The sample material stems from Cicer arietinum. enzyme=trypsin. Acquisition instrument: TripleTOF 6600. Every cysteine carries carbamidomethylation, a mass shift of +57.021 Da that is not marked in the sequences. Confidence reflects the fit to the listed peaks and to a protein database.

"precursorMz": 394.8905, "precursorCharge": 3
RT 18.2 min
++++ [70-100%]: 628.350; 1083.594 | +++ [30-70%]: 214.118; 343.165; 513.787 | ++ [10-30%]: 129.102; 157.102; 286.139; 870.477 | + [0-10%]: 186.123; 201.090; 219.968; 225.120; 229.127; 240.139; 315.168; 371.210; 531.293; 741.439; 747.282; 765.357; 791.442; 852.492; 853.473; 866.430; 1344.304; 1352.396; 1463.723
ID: VGGVEIPNNKR
Confidence in the match: 99%
Close rivals: none found
Modified residues: none
Elemental formula: C50H87N17O16
Mass error: -1.7 ppm
Matched intensity: 74%
Cleavages seen: 7 of 10
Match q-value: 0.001
Protein match: 30S ribosomal protein S13, chloroplastic (LOC101508997, A0A1S2Y7D3)
Position in protein: 47-57
Order taken from the database: N8-R11
Annotation:
y_10: 1083.594
y_5: 628.350
y_9(2+): 513.787
b_3: 214.118
internal GVE: 286.139
a_2: 129.102
y_7: 870.477
a_3: 186.123
y_4: 531.293
y_6: 741.439